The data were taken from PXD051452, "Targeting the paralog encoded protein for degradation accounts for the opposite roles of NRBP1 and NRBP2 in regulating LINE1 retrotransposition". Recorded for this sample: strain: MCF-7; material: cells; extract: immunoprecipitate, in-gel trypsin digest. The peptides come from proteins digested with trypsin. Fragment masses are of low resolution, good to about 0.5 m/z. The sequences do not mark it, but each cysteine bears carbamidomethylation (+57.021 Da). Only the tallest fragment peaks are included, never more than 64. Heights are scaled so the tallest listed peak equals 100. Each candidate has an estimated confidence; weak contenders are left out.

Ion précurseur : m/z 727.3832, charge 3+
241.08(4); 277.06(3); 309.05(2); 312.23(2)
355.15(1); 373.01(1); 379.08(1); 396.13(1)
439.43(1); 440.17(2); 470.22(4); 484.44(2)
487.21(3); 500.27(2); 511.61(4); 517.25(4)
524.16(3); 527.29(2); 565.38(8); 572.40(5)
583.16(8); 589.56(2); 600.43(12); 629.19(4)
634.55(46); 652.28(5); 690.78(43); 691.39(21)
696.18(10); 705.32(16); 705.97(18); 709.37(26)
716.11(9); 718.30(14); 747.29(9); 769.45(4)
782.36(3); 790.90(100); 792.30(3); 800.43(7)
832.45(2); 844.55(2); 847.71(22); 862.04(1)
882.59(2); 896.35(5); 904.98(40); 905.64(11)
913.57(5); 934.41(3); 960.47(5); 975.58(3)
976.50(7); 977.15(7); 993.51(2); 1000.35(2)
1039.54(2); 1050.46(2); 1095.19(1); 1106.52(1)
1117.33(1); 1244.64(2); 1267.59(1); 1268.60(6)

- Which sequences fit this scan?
  NNE[Methyl]DISIIPPLFTVSVDHR (confidence 0.90)

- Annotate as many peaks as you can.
  y2 312.23
b4-NH3 470.22
b4 487.21
b5-NH3 583.16
b5 600.43
y11^2+ 634.55
y12^2+ 690.78
y13^2+ 747.29
y14^2+ 790.90
b7 800.43
y15^2+ 847.71
y16^2+ 904.98
b8 913.57
y8 960.47
y17^2+ 976.50

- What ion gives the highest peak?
  For m/z 790.90, the assignment is y14^2+: the last 14 residues (SIIPPLFTVSVDHR), charge 2+.

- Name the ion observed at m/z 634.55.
  Peak at m/z 634.55, assigned y11^2+: the last 11 residues (PPLFTVSVDHR), charge 2+.

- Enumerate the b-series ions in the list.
  b4, b5, b7 and b8.